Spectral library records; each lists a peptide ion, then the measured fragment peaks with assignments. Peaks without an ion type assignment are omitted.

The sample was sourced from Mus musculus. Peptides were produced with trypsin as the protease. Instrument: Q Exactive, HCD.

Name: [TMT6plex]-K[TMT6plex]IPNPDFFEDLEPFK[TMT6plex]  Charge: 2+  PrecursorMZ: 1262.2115
120.081 = 5 (imm F)
212.103 = 3 (int(PN))
213.087 = 3 (int(PD))
230.170 = 95 (cleaved tag)
376.276 = 44 (y1)
523.345 = 3 (y2)
559.434 = 25 (a1)
587.429 = 100 (b1)
602.384 = 2 (y3-18)
620.397 = 78 (y3)
672.518 = 22 (a2)
700.512 = 28 (b2)
731.432 = 4 (y4-18)
749.442 = 4 (y4)
831.447 = 4 (b10(2+))
862.523 = 5 (y5)
911.605 = 11 (b4)
Certainty: near certain

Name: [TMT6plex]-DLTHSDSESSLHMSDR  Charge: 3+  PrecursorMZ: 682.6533
110.072 = 100 (imm H)
158.093 = 6 (y1-17)
175.119 = 51 (y1)
230.171 = 28 (cleaved tag)
269.107 = 8 (int(HM))
323.143 = 8 (y5(2+))
345.198 = 30 (b1)
348.698 = 13 (b4(2+))
377.178 = 9 (y3)
392.214 = 8 (b5(2+))
430.287 = 7 (a2)
440.722 = 13 (b6-18(2+))
449.728 = 17 (b6(2+))
458.281 = 23 (b2)
484.238 = 11 (b7-18(2+))
493.244 = 6 (b7(2+))
508.219 = 17 (y4)
531.335 = 7 (a3)
541.319 = 20 (b3-18)
559.330 = 42 (b3)
645.278 = 17 (y5)
696.388 = 6 (b4)
845.396 = 6 (y7)
932.424 = 8 (y8)
1148.500 = 5 (y10)
Certainty: near certain

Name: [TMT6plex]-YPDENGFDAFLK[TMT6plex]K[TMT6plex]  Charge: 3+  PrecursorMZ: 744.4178
120.081 = 9 (imm F)
136.076 = 2 (imm Y)
213.087 = 5 (int(PD))
230.170 = 100 (cleaved tag)
342.130 = 3 (int(PDE))
365.239 = 24 (a1)
367.271 = 3 (y2(2+))
376.276 = 18 (y1)
393.234 = 31 (b1)
423.812 = 4 (y3(2+))
456.173 = 2 (int(PDEN))
497.347 = 4 (y4(2+))
532.866 = 26 (y5(2+))
605.314 = 17 (b3)
692.424 = 3 (y8(2+))
733.534 = 7 (y2)
734.357 = 4 (b4)
813.967 = 4 (y10(2+))
814.468 = 4 (y10(2+)+i)
846.619 = 5 (y3)
848.400 = 2 (b5)
905.422 = 3 (b6)
920.006 = 10 (y12(2+))
993.687 = 3 (y4)
1064.724 = 3 (y5)
1167.517 = 5 (b8)
Certainty: near certain